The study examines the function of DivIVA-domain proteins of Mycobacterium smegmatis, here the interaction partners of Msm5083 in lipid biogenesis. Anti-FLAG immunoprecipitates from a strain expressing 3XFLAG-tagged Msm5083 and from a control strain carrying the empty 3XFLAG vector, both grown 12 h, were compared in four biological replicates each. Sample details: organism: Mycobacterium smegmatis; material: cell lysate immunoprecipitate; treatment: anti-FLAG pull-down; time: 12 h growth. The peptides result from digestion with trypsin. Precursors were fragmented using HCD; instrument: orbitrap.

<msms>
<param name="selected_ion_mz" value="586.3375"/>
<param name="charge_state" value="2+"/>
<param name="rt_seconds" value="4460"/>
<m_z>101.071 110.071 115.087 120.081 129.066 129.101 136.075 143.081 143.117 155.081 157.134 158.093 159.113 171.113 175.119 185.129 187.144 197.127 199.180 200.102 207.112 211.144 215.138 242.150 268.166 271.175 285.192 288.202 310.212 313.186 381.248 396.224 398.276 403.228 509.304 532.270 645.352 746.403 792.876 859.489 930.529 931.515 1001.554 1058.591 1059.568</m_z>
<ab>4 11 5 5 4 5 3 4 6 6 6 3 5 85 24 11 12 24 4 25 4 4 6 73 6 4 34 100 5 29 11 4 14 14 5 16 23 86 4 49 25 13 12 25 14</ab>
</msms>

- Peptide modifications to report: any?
  Yes, namely deamidation on Q8.

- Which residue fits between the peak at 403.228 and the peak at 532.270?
  For a gap of 129.042, the match is glutamine (Q) with deamidation, with residue mass 129.043.

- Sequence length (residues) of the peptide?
  11 residues in total.

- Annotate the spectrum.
  101.071 [GA-CO internal], 115.087 [AA-CO internal], 129.066 [GA internal], 143.081 [AA internal], 143.117 [a2], 157.134 [AL-CO internal], 158.093 [y1-NH3], 171.113 [b2], 175.119 [y1], 185.129 [AL internal], 187.144 [LT-CO internal], 197.127 [LT-H2O internal], 200.102 [GAA internal], 215.138 [LT internal], 242.150 [b3], 271.175 [y2-NH3], 285.192 [a4], 288.202 [y2], 313.186 [b4], 403.228 [y3], 509.304 [b6-H2O], 532.270 [y4], 645.352 [y5], 746.403 [y6], 859.489 [y7], 930.529 [y8], 1001.554 [y9], 1058.591 [y10]

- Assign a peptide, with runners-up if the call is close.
  LGAALTIQ[Deamidated]DLR (99%)

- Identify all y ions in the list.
  y1, y2, y3, y4, y5, y6, y7, y8, y9 and y10.

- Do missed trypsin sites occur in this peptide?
  None present.

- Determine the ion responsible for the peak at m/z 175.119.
  The peak at m/z 175.119 is the ion y1, which here means the last residue (R), charge 1+.